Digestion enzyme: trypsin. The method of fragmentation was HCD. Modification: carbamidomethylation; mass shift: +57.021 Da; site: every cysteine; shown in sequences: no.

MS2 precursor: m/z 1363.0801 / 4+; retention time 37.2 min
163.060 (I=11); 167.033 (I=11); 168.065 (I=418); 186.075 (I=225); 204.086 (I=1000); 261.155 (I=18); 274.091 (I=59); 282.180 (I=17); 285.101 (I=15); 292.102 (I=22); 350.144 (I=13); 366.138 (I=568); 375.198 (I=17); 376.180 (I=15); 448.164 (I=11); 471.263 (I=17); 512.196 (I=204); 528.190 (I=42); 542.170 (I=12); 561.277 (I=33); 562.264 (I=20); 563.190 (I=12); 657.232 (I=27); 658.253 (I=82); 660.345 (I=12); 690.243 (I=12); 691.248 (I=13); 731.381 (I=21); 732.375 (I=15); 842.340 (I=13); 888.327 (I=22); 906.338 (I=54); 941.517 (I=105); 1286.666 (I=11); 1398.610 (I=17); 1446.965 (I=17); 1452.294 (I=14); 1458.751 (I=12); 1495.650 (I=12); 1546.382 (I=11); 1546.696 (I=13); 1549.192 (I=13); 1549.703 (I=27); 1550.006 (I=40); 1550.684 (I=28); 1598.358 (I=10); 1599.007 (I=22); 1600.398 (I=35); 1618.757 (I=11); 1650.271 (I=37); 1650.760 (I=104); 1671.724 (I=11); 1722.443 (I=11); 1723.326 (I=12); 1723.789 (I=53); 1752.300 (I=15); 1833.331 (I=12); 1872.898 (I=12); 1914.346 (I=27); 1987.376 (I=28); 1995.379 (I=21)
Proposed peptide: not identified